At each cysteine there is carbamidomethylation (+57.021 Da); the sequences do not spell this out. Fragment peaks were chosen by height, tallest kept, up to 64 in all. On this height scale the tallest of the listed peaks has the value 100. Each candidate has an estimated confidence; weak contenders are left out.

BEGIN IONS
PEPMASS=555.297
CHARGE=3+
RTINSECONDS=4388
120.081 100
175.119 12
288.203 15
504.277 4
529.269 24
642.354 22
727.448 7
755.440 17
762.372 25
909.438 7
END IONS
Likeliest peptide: GTRVDLLFGSNSELR (very strong, 99%)
Modifications: none
Molecular formula: C71H118N22O24
Intensity explained: 100%
Backbone bonds with an ion: 7 of 14
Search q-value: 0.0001
Neutral mass: 1662.869 Da
Peak assignments:
- Imm-F, 120.081
- y7+, 762.372
- b5+, 529.269
- b6+, 642.354
- b7+, 755.440
- y2+, 288.203
- y1+, 175.119
- a7+, 727.448
- y8+, 909.438
- y4+, 504.277

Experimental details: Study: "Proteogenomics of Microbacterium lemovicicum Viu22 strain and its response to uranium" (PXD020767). The biological material was derived from Microbacterium sp. LEw-1055. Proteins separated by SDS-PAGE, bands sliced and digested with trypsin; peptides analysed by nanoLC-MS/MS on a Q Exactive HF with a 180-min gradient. The sample: strain: Viu22. Proteins were digested with trypsin. Mass spectrometer: Q Exactive HF.